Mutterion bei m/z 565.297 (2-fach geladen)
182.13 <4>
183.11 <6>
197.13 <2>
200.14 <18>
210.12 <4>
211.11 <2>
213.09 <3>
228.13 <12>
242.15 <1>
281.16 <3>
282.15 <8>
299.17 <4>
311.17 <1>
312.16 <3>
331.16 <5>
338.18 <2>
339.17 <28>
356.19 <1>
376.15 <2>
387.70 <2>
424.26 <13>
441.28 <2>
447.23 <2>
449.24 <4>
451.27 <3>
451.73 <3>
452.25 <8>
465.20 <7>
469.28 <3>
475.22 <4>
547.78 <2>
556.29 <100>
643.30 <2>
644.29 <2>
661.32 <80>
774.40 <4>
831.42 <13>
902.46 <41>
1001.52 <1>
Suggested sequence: QVAGLPN[+0.9840]NSTK
Assignment confidence: 0.95
Other candidates: n/a
Modified residues: deamidation on N7 | Elemental formula: C47H80N14O18 | Share of listed intensity explained: 89% | Species: Homo sapiens | Residues the ladder does not order: P6-N7, N8-K11
Ions assigned: precursor-18^2+ (556.29), y6 (661.32), y9 (902.46), b4-17 (339.17), a2 (200.14), y8 (831.42), b2 (228.13), b5-17 (452.25), b3-17 (282.15), y6^2+ (331.16), y4 (449.24), b2-18 (210.12), b3 (299.17), y7 (774.40), b5-18 (451.27), b3-18 (281.16), b5 (469.28), y9^2+ (451.73), internal PN[+0.9840] (213.09), a5 (441.28), y7^2+ (387.70), y6-17 (644.29), b2-17 (211.11), y6-18 (643.30), b4-18 (338.18), internal AGL (242.15), y10 (1001.52), b4 (356.19)

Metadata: Sample from Homo sapiens. Enzymatic digestion was performed using trypsin. The method of fragmentation was HCD.